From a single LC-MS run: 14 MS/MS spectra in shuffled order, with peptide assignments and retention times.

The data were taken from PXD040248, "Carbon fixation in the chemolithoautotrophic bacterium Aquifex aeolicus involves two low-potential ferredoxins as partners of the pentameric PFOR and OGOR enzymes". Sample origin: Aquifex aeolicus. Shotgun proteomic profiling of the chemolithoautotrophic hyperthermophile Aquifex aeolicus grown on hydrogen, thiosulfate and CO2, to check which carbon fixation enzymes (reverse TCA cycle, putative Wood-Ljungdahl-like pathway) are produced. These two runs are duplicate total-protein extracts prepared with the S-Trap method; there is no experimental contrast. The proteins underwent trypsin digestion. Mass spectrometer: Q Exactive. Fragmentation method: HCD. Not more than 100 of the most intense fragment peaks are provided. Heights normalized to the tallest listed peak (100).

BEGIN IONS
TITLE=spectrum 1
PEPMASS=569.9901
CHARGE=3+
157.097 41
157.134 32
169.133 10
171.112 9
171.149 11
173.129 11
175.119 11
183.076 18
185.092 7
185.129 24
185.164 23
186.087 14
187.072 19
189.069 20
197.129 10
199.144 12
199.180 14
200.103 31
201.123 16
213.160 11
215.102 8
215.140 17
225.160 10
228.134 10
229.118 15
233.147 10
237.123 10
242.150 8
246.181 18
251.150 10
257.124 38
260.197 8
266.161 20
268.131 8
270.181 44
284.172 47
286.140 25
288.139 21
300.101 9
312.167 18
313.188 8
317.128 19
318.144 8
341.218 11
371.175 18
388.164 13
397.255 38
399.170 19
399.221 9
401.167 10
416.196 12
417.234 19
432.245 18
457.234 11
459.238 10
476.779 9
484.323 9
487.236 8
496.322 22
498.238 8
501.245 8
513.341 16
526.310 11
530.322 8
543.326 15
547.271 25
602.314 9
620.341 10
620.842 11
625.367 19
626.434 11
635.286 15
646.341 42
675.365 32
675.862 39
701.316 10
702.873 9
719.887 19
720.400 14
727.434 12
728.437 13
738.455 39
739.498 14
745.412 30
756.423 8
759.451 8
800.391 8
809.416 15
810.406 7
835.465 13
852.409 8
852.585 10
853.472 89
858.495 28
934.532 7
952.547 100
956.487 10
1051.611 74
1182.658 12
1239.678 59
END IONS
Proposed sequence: GVIAQGMVVDLEVLHK [very likely]
Ion assignments: y8 at 952.55; y7 at 853.47; y9 at 1051.61; y11 at 1239.68; y2 at 284.17; b3 at 270.18; b2 at 157.10; y6 at 738.46; y12-17(2+) at 675.86; y3 at 397.26; AQG internal at 257.12; y12-18(2+) at 675.37; y4 at 496.32; GMV internal at 288.14; y2-18 at 266.16; QGM internal at 317.13; y13(2+) at 719.89; y5 at 625.37; AQGM internal at 388.16; y7-18 at 835.47; QGMV internal at 416.20; y10 at 1182.66; b4 at 341.22; y11(2+) iso1 at 620.84; y9(2+) at 526.31; y11(2+) at 620.34; y8(2+) at 476.78; y5(2+) at 313.19; y8-18 at 934.53
Retention time: 127.6 min

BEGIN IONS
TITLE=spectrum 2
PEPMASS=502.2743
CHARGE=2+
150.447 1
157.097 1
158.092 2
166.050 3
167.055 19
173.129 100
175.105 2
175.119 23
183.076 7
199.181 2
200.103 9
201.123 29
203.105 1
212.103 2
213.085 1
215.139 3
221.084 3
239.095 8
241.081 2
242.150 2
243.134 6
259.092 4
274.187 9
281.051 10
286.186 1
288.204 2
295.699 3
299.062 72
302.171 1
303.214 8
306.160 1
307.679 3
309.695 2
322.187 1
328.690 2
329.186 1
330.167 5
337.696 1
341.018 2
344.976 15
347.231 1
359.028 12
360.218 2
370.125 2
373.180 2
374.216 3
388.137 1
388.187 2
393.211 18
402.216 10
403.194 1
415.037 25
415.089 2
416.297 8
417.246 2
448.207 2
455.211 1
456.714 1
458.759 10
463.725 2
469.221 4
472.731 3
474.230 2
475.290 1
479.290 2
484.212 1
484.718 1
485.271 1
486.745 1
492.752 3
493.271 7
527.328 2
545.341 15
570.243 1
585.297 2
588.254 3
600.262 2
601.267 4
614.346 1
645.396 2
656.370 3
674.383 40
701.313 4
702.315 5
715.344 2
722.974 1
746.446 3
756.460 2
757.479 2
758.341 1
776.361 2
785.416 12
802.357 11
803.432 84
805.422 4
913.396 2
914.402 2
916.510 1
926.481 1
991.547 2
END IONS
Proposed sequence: SLEEEIKR [near certain]
Ion assignments: a2 at 173.13; y6 at 803.43; y5 at 674.38; b2 at 201.12; y1 at 175.12; y6-18(2+) at 393.21; y4 at 545.34; y6-18 at 785.42; y7(2+) at 458.76; y6(2+) at 402.22; y2 at 303.21; y3 at 416.30; p-18(2+) at 493.27; LE internal at 243.13; b3 at 330.17; EE internal at 259.09; y5-18 at 656.37; LE-28 internal at 215.14; b5 at 588.25; EE-18 internal at 241.08; y5-18(2+) at 328.69; y1-17 at 158.09; y4-18 at 527.33; EEE-18 internal at 370.13; y5(2+) at 337.70; b5-18 at 570.24; EEE internal at 388.14; y7 at 916.51; a3 at 302.17; y2-17 at 286.19
Probable second peptide in the scan: AQTTMYMR (2+), giving b2 at 200.10; y2 at 306.16; y3 at 469.22; y4 at 600.26; y5 at 701.31; y6 at 802.36
Retention time: 36.0 min

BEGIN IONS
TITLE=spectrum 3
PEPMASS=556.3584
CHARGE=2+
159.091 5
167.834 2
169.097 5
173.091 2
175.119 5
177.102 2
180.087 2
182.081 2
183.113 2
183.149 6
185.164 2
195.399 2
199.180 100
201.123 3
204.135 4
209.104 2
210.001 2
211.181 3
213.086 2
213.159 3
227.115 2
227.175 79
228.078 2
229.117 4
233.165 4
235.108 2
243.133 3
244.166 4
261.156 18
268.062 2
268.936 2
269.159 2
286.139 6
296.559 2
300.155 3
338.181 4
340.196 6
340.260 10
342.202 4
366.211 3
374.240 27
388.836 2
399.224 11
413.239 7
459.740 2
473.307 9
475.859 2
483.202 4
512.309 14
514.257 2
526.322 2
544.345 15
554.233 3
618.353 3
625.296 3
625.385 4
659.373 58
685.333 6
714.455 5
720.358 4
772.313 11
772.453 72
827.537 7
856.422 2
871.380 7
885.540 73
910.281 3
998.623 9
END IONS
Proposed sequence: LLIIDAVLGGK [near certain]
Ion assignments: a2 at 199.18; b2 at 227.18; y9 at 885.54; y8 at 772.45; y7 at 659.37; y4 at 374.24; y3 at 261.16; y6 at 544.35; IDAV internal at 399.22; b3 at 340.26; y10 at 998.62; y5 at 473.31; IIDA internal at 413.24; DAV internal at 286.14; ID internal at 229.12; y2 at 204.14; IID internal at 342.20; VL internal at 213.16; IDA internal at 300.16; ID-28 internal at 201.12; VL-28 internal at 185.16
Retention time: 135.3 min

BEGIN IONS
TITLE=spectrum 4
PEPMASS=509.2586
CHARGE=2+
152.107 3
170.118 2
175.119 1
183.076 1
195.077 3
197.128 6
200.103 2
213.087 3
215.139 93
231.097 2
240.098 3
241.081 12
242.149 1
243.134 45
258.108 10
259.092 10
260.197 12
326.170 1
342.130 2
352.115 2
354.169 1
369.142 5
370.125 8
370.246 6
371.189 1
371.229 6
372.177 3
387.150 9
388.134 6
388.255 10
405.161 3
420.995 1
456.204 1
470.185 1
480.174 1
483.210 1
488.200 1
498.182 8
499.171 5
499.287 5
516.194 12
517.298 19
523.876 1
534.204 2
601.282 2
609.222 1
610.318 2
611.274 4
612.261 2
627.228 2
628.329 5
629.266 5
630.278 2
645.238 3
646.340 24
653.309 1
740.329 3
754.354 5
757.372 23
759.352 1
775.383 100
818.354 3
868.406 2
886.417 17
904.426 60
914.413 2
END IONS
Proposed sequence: LEEEEQIK [near certain]
Ion assignments: y6 at 775.38; a2 at 215.14; y7 at 904.43; b2 at 243.13; y5 at 646.34; y6-18 at 757.37; y4 at 517.30; y7-18 at 886.42; EE-18 internal at 241.08; y2 at 260.20; EEEQ internal at 516.19; EQ internal at 258.11; y3 at 388.26; EE internal at 259.09; EEQ internal at 387.15; EEE-18 internal at 370.13; y3-18 at 370.25; y3-17 at 371.23; EEE internal at 388.13; y5-18 at 628.33; EEQ-18 internal at 369.14; y4-18 at 499.29; EQ-18 internal at 240.10; b3 at 372.18; EE-28 internal at 231.10; b4-18 at 483.21; QI internal at 242.15; b3-18 at 354.17
Retention time: 29.0 min

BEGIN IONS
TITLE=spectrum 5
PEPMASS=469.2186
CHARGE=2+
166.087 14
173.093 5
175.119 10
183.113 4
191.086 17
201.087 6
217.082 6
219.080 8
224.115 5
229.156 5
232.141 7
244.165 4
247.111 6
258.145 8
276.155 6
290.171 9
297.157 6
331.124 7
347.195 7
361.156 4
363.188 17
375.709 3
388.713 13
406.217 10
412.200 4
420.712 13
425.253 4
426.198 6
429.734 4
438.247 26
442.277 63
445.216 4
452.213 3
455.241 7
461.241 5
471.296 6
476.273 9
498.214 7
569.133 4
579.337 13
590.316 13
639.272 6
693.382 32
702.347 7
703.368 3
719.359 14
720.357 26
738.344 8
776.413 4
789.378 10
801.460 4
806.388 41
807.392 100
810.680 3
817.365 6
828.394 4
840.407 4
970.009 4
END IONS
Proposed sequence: MSENLSEK [near certain]
Ion assignments: y7 at 806.39; y3 at 363.19; a2 at 191.09; y6 at 719.36; y5 at 590.32; y4 at 476.27; y2-18 at 258.15; b2 at 219.08; SEN internal at 331.12; y2 at 276.16
Retention time: 17.8 min

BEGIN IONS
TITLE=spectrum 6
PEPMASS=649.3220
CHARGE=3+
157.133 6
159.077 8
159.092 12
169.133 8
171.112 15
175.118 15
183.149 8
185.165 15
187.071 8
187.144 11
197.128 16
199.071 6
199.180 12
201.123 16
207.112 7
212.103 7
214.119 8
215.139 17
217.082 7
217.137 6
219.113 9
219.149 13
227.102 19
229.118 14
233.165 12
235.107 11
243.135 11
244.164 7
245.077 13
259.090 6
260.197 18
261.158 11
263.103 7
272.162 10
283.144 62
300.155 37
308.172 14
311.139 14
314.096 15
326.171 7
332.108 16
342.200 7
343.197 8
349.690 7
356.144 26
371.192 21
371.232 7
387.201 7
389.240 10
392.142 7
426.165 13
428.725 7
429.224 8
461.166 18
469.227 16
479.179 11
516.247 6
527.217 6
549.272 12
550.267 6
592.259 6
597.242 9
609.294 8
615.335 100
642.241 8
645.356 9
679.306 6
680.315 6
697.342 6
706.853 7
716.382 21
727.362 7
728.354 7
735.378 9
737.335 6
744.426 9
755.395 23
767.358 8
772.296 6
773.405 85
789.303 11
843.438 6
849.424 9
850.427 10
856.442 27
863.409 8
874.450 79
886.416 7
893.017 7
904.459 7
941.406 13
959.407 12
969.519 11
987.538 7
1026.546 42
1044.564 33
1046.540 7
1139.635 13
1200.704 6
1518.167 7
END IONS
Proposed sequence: YFDESFLGLTGTPEEIK [near certain]
Ion assignments: y5 at 615.34; y7 at 773.41; y8 at 874.45; a2 at 283.14; y10-18 at 1026.55; y10 at 1044.56; y8-18 at 856.44; PEE internal at 356.14; y7-18 at 755.40; y6 at 716.38; PE internal at 227.10; y2 at 260.20; LT internal at 215.14; DES internal at 332.11; LT-18 internal at 197.13; PEEI internal at 469.23; DES-18 internal at 314.10; LG internal at 171.11; b2 at 311.14; y5(2+) at 308.17; b3 at 426.17; DE internal at 245.08; y11-18 at 1139.64; b8-18 at 941.41; FL-28 internal at 233.17; b8 at 959.41; EI internal at 243.14; FL internal at 261.16; SF internal at 235.11; y9-18 at 969.52; FDES internal at 479.18; b6 at 789.30; LT-28 internal at 187.14; GLT internal at 272.16; y3 at 389.24; b5 at 642.24; y8-18(2+) iso1 at 429.22; TG internal at 159.08; y6-18(2+) at 349.69; y8-18(2+) at 428.73; y7(2+) at 387.20; y3-18 at 371.23; ES internal at 217.08; FD internal at 263.10; y9 at 987.54; SF-28 internal at 207.11; EE internal at 259.09; ES-18 internal at 199.07
Retention time: 135.4 min

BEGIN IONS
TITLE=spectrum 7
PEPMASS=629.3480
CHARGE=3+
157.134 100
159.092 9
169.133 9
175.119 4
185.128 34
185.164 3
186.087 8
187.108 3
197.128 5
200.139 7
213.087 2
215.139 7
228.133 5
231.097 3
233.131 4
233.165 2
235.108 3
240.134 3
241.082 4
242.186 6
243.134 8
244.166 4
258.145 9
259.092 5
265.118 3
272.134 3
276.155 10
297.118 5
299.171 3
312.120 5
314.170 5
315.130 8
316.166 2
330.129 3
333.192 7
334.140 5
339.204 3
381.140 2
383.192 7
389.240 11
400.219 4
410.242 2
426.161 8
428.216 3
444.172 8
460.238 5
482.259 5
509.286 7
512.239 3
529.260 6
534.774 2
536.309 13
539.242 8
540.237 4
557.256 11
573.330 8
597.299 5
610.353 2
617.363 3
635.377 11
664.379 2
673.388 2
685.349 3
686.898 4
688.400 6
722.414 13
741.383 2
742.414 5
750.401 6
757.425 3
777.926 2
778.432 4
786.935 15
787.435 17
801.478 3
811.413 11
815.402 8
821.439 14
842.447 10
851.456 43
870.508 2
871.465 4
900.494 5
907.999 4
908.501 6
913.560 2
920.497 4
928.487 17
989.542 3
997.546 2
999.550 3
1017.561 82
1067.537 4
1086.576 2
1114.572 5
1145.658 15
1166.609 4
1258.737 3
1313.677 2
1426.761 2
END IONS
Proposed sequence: ALEEANLKPVADVFLEK [near certain]
Ion assignments: a2 at 157.13; y9 at 1017.56; y15(2+) at 851.46; b2 at 185.13; y14(2+) iso1 at 787.44; y10 at 1145.66; y14(2+) at 786.94; y7 at 821.44; y4 at 536.31; y13(2+) at 722.41; y5 at 635.38; y3 at 389.24; y2 at 276.16; y15-18(2+) at 842.45; y2-18 at 258.15; PV-28 internal at 169.13; AN internal at 186.09; EAN internal at 315.13; EEAN internal at 444.17; LE internal at 243.13; y10(2+) at 573.33; LE-28 internal at 215.14; y9(2+) at 509.29; PVAD internal at 383.19; NL-28 internal at 200.14; y6 at 750.40; LK internal at 242.19; y16(2+) iso1 at 908.50; PV internal at 197.13; EE internal at 259.09; EAN-18 internal at 297.12; b3 at 314.17; NL internal at 228.13; EEA-18 internal at 312.12; PVADV internal at 482.26; EE-18 internal at 241.08; y12(2+) at 686.90; y8 at 920.50; y16(2+) at 908.00; y14-17(2+) at 778.43; ANL internal at 299.17; EANL internal at 428.22; y9-18 at 999.55; EEA internal at 330.13; y5-18 at 617.36; y11 at 1258.74; EE-28 internal at 231.10; b7 at 741.38; y14-18(2+) at 777.93
Retention time: 126.5 min

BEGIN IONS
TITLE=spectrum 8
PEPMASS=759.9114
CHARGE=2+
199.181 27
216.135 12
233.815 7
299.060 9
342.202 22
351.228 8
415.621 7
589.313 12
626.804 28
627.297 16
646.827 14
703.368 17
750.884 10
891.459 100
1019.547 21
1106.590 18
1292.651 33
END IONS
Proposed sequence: IIDASKPVEEVYR [near certain]
Ion assignments: y7 at 891.46; y11 at 1292.65; a2 at 199.18; b3 at 342.20; y8 at 1019.55; y9 at 1106.59; y12(2+) at 703.37; y11(2+) at 646.83; SK internal at 216.14; y10(2+) at 589.31
Retention time: 73.8 min

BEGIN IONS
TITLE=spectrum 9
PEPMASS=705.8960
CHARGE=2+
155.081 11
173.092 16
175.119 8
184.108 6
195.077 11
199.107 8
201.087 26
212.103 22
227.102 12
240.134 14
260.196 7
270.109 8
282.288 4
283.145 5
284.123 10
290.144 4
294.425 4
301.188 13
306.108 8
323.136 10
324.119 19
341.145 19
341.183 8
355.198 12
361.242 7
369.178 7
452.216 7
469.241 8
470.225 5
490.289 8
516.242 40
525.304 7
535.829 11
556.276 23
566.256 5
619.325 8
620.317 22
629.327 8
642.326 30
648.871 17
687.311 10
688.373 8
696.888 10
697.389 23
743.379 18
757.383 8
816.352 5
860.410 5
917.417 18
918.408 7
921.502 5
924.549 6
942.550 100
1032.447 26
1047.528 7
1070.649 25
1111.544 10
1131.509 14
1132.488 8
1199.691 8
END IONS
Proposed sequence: NPEKPLLEETLK [near certain]
Ion assignments: y8 at 942.55; y9 at 1070.65; p-17(2+) at 697.39; b2 at 212.10; b3-17 at 324.12; b3 at 341.15; y11(2+) at 648.87; PEK internal at 355.20; PE internal at 227.10; b2-17 at 195.08; y9(2+) at 535.83; b3-18 at 323.14; p-18(2+) at 696.89; PE-28 internal at 199.11; b4 at 469.24; y4 at 490.29; y10 at 1199.69; y5 at 619.33; b4-17 at 452.22; y3 at 361.24; y2 at 260.20; y8-18 at 924.55; a2 at 184.11; b8 at 921.50
Probable second peptide in the scan: ATEPGDVTPPM[Oxidation]PGK (2+), giving b2 at 173.09; y3 at 301.19; y6 at 642.33; y7 at 743.38; y11 at 1111.54
Retention time: 67.8 min

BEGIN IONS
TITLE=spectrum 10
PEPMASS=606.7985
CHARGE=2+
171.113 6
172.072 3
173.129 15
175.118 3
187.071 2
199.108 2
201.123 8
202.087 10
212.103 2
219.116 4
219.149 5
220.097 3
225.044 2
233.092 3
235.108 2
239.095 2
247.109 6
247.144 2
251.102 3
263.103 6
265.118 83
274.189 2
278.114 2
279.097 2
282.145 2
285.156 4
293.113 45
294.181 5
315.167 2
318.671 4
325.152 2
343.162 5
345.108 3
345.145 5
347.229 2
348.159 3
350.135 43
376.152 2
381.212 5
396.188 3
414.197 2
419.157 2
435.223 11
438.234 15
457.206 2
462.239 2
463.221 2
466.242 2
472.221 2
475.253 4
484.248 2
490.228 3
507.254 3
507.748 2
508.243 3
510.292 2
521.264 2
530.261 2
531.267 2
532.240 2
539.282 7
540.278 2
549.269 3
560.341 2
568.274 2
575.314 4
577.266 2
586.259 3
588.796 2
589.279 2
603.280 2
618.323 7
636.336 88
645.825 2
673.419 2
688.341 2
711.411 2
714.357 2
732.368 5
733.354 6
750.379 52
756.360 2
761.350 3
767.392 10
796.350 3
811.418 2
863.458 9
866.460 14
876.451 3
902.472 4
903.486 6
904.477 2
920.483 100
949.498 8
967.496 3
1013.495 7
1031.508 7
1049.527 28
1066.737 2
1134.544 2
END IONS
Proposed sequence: YEGLNPTGSFK [near certain]
Ion assignments: y9 at 920.48; y6 at 636.34; a2 at 265.12; y7 at 750.38; b2 at 293.11; b3 at 350.14; y10 at 1049.53; y4 at 438.23; a4 at 435.22; y8 at 863.46; y10-18 at 1031.51; y5 at 539.28; y6-18 at 618.32; y7-17 at 733.35; GL internal at 171.11; y7-18 at 732.37; y3 at 381.21; PTGS internal at 343.16; y2 at 294.18; GLN internal at 285.16; y6(2+) at 318.67; y9-18 at 902.47; a5 at 549.27; PTGSF internal at 490.23; EG internal at 187.07; SF internal at 235.11; b5 at 577.27; PT internal at 199.11; b4 at 463.22; NP internal at 212.10; EGLN internal at 414.20
Retention time: 76.9 min

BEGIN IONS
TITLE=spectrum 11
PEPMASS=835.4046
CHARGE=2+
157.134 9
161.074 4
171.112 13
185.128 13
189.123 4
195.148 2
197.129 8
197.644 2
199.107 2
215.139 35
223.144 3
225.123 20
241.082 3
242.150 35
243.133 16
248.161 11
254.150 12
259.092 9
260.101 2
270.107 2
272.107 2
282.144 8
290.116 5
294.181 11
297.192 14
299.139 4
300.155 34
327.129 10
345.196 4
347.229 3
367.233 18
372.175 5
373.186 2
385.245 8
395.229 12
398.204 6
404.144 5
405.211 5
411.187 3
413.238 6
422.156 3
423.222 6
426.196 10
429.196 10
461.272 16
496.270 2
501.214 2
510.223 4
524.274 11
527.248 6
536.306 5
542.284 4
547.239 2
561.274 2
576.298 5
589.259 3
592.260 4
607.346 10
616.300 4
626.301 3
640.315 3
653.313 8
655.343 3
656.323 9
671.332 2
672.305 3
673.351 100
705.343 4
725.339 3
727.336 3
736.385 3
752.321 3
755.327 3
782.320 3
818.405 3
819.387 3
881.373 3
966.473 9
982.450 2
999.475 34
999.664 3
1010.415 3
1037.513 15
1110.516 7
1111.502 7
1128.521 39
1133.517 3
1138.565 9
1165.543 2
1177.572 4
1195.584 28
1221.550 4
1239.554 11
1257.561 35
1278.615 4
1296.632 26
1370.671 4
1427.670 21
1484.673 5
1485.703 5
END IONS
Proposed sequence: ELGLEEYYPDNVTK [near certain]
Ion assignments: y6 at 673.35; y9 at 1128.52; y10 at 1257.56; a2 at 215.14; y8 at 999.48; b3 at 300.16; y12 at 1427.67; b2-18 at 225.12; y4 at 461.27; b2 at 243.13; LG internal at 171.11; b4-18 at 395.23; b5-18 at 524.27; y10-18 at 1239.55; y2 at 248.16; PDN internal at 327.13; PDNV internal at 426.20; GLEE internal at 429.20; EE internal at 259.09; y6-17 at 656.32; a4 at 385.25; b6-18 at 653.31; b3-18 at 282.14; y9-18 at 1110.52; y9-17 at 1111.50; PDNVT internal at 527.25; b4 at 413.24; EEY-18 internal at 404.14; LEE internal at 372.18; y5 at 576.30; b5 at 542.28; y6-18 at 655.34; y3 at 347.23; y7-17 at 819.39; y7-18 at 818.41; EE-18 internal at 241.08; EEY internal at 422.16; y8-17 at 982.45; b6 at 671.33
Probable second peptide in the scan: LAGMTGTAETEALEFK (2+), giving b2 at 185.13; b3 at 242.15; y2 at 294.18; y3 at 423.22; y4 at 536.31; y5 at 607.35; y6 at 736.39; y8 at 966.47; y9 at 1037.51; b12 at 1133.52; y10 at 1138.57; y11 at 1195.58; y12 at 1296.63
Retention time: 115.3 min

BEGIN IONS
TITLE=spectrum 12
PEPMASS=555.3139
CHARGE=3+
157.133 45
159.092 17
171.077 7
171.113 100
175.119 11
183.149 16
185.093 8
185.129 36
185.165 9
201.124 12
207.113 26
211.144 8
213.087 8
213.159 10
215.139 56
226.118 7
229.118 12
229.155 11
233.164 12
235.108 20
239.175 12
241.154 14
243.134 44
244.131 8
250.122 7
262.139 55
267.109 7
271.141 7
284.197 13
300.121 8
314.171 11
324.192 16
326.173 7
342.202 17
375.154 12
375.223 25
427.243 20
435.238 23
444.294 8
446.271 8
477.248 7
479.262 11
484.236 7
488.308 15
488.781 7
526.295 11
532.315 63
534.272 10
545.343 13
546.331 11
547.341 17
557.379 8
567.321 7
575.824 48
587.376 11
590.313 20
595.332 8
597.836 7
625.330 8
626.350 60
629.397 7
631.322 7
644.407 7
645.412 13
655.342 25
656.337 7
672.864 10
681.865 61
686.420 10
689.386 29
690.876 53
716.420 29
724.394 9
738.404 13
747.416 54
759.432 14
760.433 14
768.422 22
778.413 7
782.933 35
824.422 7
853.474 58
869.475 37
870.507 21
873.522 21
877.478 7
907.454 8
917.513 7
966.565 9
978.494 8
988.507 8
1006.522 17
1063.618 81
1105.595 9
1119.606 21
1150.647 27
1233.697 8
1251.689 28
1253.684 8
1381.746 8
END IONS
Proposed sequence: VALETSPIHEVLLDK [near certain]
Ion assignments: b2 at 171.11; y9 at 1063.62; y9(2+) at 532.32; y12-18(2+) at 681.87; y11(2+) at 626.35; y7 at 853.47; LE-28 internal at 215.14; y2 at 262.14; y13(2+) at 747.42; y12(2+) at 690.88; y10(2+) at 575.82; AL-28 internal at 157.13; LE internal at 243.13; AL internal at 185.13; y14(2+) at 782.93; y6 at 716.42; y11 at 1251.69; y10 at 1150.65; y3 at 375.22; SPIH internal at 435.24; y7(2+) at 427.24; EVL internal at 342.20; PI-28 internal at 183.15; EVL-18 internal at 324.19; y4 at 488.31; y13-18(2+) at 738.40; b3 at 284.20; EV internal at 229.12; EV-28 internal at 201.12; IHEV internal at 479.26; y5 at 587.38; ALE internal at 314.17; VL internal at 213.16; y8 at 966.57; VL-28 internal at 185.17; SP internal at 185.09; y2-18 at 244.13; y11-18 at 1233.70; PI internal at 211.14; PIHE internal at 477.25; HE internal at 267.11; y10-17(2+) at 567.32
Probable second peptide in the scan: YALDVVLASR (2+), giving y1 at 175.12; b2 at 235.11; y4 at 446.27; y5 at 545.34; y6 at 644.41; y7 at 759.43
Retention time: 107.8 min

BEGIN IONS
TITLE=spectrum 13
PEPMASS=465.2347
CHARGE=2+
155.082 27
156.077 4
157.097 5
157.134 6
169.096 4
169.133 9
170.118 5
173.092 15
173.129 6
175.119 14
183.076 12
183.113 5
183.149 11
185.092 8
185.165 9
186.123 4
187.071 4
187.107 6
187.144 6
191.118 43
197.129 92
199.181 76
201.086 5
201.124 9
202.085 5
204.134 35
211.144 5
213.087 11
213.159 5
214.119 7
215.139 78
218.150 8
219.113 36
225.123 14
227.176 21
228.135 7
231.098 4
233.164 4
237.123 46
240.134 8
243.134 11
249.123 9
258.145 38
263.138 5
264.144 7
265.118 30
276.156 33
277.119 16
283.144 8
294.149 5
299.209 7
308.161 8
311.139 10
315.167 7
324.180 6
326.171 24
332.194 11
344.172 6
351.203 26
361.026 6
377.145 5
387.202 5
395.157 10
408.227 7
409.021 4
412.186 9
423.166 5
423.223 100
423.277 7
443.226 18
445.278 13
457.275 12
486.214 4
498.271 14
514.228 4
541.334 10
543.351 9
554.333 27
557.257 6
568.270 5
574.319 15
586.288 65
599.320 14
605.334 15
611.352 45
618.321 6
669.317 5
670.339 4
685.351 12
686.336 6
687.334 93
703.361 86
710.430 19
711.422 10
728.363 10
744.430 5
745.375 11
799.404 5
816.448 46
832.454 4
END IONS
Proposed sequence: EITYFEK [very likely]
Ion assignments: y3 at 423.22; y5 at 687.33; a2 at 215.14; y4 at 586.29; y2-18 at 258.15; y2 at 276.16; b3-18 at 326.17; b2-18 at 225.12; b2 at 243.13; TYF internal at 412.19; y5(2+) at 344.17
Probable second peptide in the scan: ILEELNAK (2+), giving y2 at 218.15; b2 at 227.18; y3 at 332.19; y4 at 445.28; y5 at 574.32; y6 at 703.36; y7 at 816.45
Retention time: 59.6 min

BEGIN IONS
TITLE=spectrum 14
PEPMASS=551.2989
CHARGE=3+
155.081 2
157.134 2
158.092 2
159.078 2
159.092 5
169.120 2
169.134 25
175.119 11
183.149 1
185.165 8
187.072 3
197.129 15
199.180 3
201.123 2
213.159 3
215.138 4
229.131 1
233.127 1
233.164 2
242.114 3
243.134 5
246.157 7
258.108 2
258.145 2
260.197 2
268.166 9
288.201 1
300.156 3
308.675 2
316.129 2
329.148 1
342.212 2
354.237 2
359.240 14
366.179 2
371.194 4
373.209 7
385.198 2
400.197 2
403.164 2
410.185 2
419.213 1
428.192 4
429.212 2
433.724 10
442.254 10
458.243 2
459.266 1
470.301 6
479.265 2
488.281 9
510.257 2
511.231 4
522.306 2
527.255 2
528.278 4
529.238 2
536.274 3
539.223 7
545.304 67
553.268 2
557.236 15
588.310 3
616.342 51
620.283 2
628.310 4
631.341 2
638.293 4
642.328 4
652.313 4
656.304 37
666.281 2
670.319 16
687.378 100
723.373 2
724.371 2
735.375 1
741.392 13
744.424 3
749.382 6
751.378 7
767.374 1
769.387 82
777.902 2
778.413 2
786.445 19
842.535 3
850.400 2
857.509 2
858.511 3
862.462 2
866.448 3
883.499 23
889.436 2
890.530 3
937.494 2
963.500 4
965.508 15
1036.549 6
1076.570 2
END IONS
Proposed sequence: VPGSWEIPVAAGELAR [near certain]
Ion assignments: y7 at 687.38; b7 at 769.39; y5 at 545.30; y6 at 616.34; b6 at 656.30; a2 at 169.13; y9 at 883.50; y8 at 786.45; PGSWEI internal at 670.32; b2 at 197.13; b9 at 965.51; PGSWE internal at 557.24; y3 at 359.24; a7 at 741.39; y1 at 175.12; y9(2+) at 442.25; PVA internal at 268.17; y4 at 488.28; y2 at 246.16; b7-18 at 751.38; b10 at 1036.55; Imm-W at 159.09; EI internal at 243.13; EI-28 internal at 215.14; PGSW internal at 428.19; AGEL internal at 371.19; b6-18 at 638.29; y5-17 at 528.28; a6 at 628.31; b8 at 866.45; GEL internal at 300.16; GE internal at 187.07; PGS internal at 242.11; y3-17 at 342.21; AGE internal at 258.11; PG internal at 155.08; GE-28 internal at 159.08; y6(2+) at 308.68; WE internal at 316.13; WEI internal at 429.21; y1-17 at 158.09; SWE internal at 403.16; AAGE internal at 329.15; y2-17 at 229.13
Retention time: 129.5 min